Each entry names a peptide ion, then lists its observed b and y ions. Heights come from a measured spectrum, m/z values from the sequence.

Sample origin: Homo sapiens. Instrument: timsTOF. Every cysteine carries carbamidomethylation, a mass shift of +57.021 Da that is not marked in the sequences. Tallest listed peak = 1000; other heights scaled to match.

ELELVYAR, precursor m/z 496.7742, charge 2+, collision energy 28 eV
(243.134, 85) [b2]
(372.177, 326) [b3]
(409.219, 642) [y3]
(508.288, 998) [y4]
(621.372, 1000) [y5]
(750.414, 583) [y6]
(863.499, 180) [y7]

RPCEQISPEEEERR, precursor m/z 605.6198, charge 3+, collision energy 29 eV
(414.192, 877) [b3]
(460.263, 585) [y3]
(472.725, 762) [y7²⁺]
(516.241, 803) [y8²⁺]
(543.234, 619) [b4]
(671.293, 428) [b5]
(718.348, 354) [y5]
(781.349, 762) [y12²⁺]
(784.377, 728) [b6]
(820.870, 476) [b13²⁺]
(829.876, 1000) [y13²⁺]
(944.443, 326) [y7]
(1226.547, 428) [b10]
(1484.632, 673) [b12]

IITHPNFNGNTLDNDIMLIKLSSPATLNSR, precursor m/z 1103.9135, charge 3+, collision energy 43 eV
(465.282, 744) [b4]
(587.333, 647) [y11²⁺]
(590.326, 635) [y5]
(643.875, 814) [y12²⁺]
(700.417, 500) [y13²⁺]
(758.416, 404) [y7]
(822.479, 391) [y15²⁺]
(823.446, 628) [b7]
(845.448, 154) [y8]
(890.437, 455) [b16²⁺]
(932.480, 1000) [y9]
(937.014, 494) [y17²⁺]
(1045.564, 186) [y10]
(1069.041, 615) [b19²⁺]
(1108.553, 513) [b10]
(1133.089, 404) [b20²⁺]
(1158.615, 365) [y21²⁺]
(1173.659, 603) [y11]
(1189.630, 417) [b21²⁺]
(1233.146, 596) [b22²⁺]
(1276.662, 615) [b23²⁺]
(1286.743, 455) [y12]
(1411.231, 410) [b26²⁺]
(1423.229, 539) [y26²⁺]

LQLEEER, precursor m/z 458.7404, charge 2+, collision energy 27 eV
(304.162, 472) [y2]
(433.204, 548) [y3]
(562.247, 362) [y4]
(675.331, 1000) [y5]
(803.389, 372) [y6]

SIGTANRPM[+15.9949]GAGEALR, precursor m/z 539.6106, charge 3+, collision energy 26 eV
(359.193, 227) [b4]
(430.230, 424) [b5]
(545.304, 145) [y5]
(594.301, 362) [y11²⁺]
(629.796, 284) [b13²⁺]
(629.820, 274) [y12²⁺]
(680.344, 289) [y13²⁺]
(700.374, 178) [b7]
(708.854, 1000) [y14²⁺]
(917.451, 181) [y9]